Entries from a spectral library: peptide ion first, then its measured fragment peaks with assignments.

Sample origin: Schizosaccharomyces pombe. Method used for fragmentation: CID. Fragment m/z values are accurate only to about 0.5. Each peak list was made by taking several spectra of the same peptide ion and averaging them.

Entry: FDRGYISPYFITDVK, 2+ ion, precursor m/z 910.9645
480.2 16
623.8 18 b(10)++
639.3 15 b(5)+
722.6 18 y(6)+
724.6 17 a(6)+
737.4 18
752.4 35 b(6)+
779.9 62 y(13)++
780.5 29
821.7 21
837.6 13 y(14)++
839.5 45 b(7)+
840.5 13 b(7)+ isotope
846.6 32
862.6 21
876.1 15
877.7 26
878.9 25
882.7 15
883.9 15
982.6 27 y(8)+
1041.9 15
1042.9 30
1048.8 19
1069.6 31 y(9)+
1070.6 14 y(9)+ isotope
1071.5 13
1099.5 51 b(9)+
1100.5 23 b(9)+ isotope
1246.5 57 b(10)+
1247.5 32 b(10)+ isotope
1313.8 13
1331.6 14
1359.6 40 b(11)+
1360.6 21 b(11)+ isotope
1460.8 13 b(12)+
1575.7 100 b(13)+
1576.7 78 b(13)+ isotope
1674.9 26 b(14)+
1675.9 14 b(14)+ isotope
Match confidence: secure

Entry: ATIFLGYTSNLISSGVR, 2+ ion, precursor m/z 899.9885
418.4 29 y(4)+
469.3 17
505.4 100 y(5)+
528.4 17 b(5)-H2O+
618.5 32 y(6)+
748.4 22 b(7)-H2O+
766.3 15 b(7)+
814.4 16 y(15)++
838.3 13
845.6 40 y(8)+
846.6 15 y(8)+ isotope
849.3 18 b(8)-H2O+
864.8 22 y(16)++
867.5 19 b(8)+
879.1 36
882.3 75
883.3 22
884.9 18
888.1 19
891.3 16 parent-H2O++
915.4 20 y(9)-NH3+
932.6 41 y(9)+
936.7 16 b(9)-H2O+
1033.6 54 y(10)+
1181.5 19 b(11)+
1196.6 33 y(11)+
1213.3 13
1215.6 14
1236.6 14 y(12)-NH3+
1253.5 68 y(12)+
1254.4 15 y(12)+ isotope
1276.5 41
1277.6 22
1294.6 78 b(12)+
1295.7 25 b(12)+ isotope
1363.4 13
1366.7 15 y(13)+
1381.5 34
1468.7 16 b(14)+
1624.7 40 b(16)+
Match confidence: secure